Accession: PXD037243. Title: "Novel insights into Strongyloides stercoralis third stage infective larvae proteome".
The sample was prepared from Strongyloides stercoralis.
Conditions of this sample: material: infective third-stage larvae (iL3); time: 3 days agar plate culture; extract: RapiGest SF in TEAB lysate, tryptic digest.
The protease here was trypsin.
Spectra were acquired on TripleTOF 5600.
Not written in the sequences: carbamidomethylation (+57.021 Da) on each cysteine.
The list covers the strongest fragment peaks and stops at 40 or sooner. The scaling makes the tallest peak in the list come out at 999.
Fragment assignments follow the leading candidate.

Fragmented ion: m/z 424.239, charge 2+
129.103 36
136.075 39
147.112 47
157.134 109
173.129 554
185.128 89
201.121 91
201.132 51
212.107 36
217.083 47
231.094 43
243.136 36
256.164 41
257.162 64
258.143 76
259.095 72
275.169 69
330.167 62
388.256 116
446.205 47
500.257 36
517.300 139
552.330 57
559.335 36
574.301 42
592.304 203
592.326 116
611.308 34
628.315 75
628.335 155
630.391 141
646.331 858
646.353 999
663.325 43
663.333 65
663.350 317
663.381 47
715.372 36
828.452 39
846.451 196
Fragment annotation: 147.112 [y1] | 275.169 [y2] | 388.256 [y3] | 517.300 [y4] | 646.331 [y5] | 201.121 [b2] | 330.167 [b3] | 129.103 [y1-H2O] | 257.162 [y2-H2O] | 258.143 [y2-NH3] | 628.335 [y5-H2O] | 173.129 [a2] | 846.451 [prec]
Call: SIEELQK at M+1
How sure: very likely, 85%
Chemical formula: C36H63N9O14
Calculated monoisotopic mass: 845.4494 Da
Intensity explained: 46%
Backbone bonds with an ion: 5 of 6
Residues whose order the peaks leave open: S1-I2